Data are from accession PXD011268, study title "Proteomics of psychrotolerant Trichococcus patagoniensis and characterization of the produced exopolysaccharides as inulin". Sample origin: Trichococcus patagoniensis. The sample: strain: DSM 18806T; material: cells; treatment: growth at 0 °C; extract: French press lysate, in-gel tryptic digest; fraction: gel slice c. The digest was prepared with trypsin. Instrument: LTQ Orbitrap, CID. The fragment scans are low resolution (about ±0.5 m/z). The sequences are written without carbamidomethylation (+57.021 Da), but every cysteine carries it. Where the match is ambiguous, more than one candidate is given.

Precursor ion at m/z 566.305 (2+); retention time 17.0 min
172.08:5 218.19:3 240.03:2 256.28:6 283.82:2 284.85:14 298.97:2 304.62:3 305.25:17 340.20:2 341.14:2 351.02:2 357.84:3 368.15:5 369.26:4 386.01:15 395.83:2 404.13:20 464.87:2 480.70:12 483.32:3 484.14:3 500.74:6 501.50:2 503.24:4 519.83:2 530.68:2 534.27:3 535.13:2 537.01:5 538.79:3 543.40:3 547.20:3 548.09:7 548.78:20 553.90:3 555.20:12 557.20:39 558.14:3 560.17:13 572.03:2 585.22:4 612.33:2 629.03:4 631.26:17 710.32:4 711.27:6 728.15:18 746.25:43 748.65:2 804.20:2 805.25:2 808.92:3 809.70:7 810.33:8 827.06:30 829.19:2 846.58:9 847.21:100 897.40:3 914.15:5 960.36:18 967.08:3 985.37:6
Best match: GNITDAGVVSAK
Conf.: firm, 99%
Modifications: none; Matched intensity: 75%; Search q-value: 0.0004; Taxon: Trichococcus patagoniensis; Order not fixed by the main ion series: G1-N2
Peak annotations: b2 (172.08); b3 (284.85); y3 (305.25); b4-H2O (368.15); b4 (386.01); y4 (404.13); y10^2 (480.70); b5-NH3 (484.14); y5 (503.24); b6-NH3 (555.20); precursor-H2O^2 (557.20); y6 (560.17); b6 (572.03); b7 (629.03); y7 (631.26); b8-NH3 (711.27); b8 (728.15); y8 (746.25); b9-NH3 (810.33); b9 (827.06); y9-H2O (829.19); y9 (847.21); b10-NH3 (897.40); b10 (914.15); y10 (960.36); b11 (985.37)